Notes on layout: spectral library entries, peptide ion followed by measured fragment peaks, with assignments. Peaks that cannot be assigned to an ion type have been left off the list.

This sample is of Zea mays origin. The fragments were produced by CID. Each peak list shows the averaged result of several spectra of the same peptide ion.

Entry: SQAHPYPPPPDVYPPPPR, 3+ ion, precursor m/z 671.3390
> ion 282.170: 21 <y5^2>
> ion 369.224: 17 <y3>
> ion 391.184: 17 <b7^2>
> ion 466.277: 27 <y4>
> ion 504.245: 16 <int. PPPPD>
> ion 563.332: 100 <y5>
> ion 684.309: 22 <b6>
> ion 726.393: 12 <y6>
> ion 781.366: 16 <b7>
> ion 878.408: 13 <b8>
> ion 1037.548: 18 <y9>
> ion 1187.545: 18 <b11>
> ion 1286.619: 13 <b12>
> ion 1287.629: 14 <b12 iso1>
> ion 1449.691: 13 <b13>
Est. probability: 0.99

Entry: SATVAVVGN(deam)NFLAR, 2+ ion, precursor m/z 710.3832
> ion 242.107: 6 <b3-18>
> ion 260.117: 9 <b3>
> ion 331.187: 3 <a4>
> ion 341.174: 10 <b4-18>
> ion 359.181: 6 <b4>
> ion 412.213: 20 <b5-18>
> ion 430.221: 21 <b5>
> ion 501.290: 4 <a6>
> ion 506.298: 4 <y4>
> ion 511.278: 15 <b6-18>
> ion 529.285: 23 <b6>
> ion 610.344: 7 <b7-18>
> ion 620.338: 16 <y5>
> ion 622.348: 3 <y12-18^2>
> ion 628.352: 5 <b7>
> ion 685.379: 3 <b8>
> ion 735.370: 17 <y6>
> ion 792.386: 100 <y7>
> ion 891.455: 71 <y8>
> ion 896.409: 3 <b10-18>
> ion 990.521: 38 <y9>
> ion 1061.558: 43 <y10>
> ion 1160.625: 7 <y11>
Est. probability: 0.95

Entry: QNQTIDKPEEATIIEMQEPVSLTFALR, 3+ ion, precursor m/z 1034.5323
> ion 359.234: 7 <y3>
> ion 502.293: 8 <y9^2>
> ion 506.300: 9 <y4>
> ion 607.347: 20 <y5>
> ion 630.841: 8 <y11^2>
> ion 669.309: 10 <b12-18^2>
> ion 678.316: 15 <b12^2>
> ion 696.365: 7 <y12^2>
> ion 700.319: 5 <b6>
> ion 720.430: 10 <y6>
> ion 725.852: 20 <b13-18^2>
> ion 734.859: 16 <b13^2>
> ion 760.880: 7 <y13^2>
> ion 782.888: 5 <b14-17^2>
> ion 791.398: 24 <b14^2>
> ion 807.462: 18 <y7>
> ion 817.421: 6 <y14^2>
> ion 828.409: 5 <b7>
> ion 846.920: 4 <b15-18^2>
> ion 847.412: 7 <b15-17^2>
> ion 855.919: 42 <b15^2>
> ion 921.439: 21 <b16^2>
> ion 976.963: 5 <b17-17^2>
> ion 985.465: 30 <b17^2>
> ion 1003.581: 100 <y9>
> ion 1028.516: 7 <p-18^3>
> ion 1028.848: 16 <p-17^3>
> ion 1040.982: 6 <b18-18^2>
> ion 1049.988: 75 <b18^2>
> ion 1132.622: 26 <y10>
> ion 1148.048: 6 <b20^2>
> ion 1248.105: 4 <b22^2>
> ion 1260.679: 18 <y11>
> ion 1391.721: 4 <y12>
Est. probability: 0.99

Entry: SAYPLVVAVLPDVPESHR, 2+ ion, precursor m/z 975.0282
> ion 532.267: 14 <b5>
> ion 625.298: 20 <y5>
> ion 631.333: 32 <b6>
> ion 702.406: 11 <a7>
> ion 724.369: 20 <y6>
> ion 725.360: 11 <y6 iso1>
> ion 730.400: 27 <b7>
> ion 801.439: 26 <b8>
> ion 814.454: 14 <y15^2>
> ion 814.956: 20 <y15^2 iso1>
> ion 900.502: 39 <b9>
> ion 936.437: 100 <y8>
> ion 1049.525: 42 <y9>
> ion 1148.592: 6 <y10>
> ion 1219.617: 25 <y11>
> ion 1318.687: 15 <y12>
Est. probability: 0.99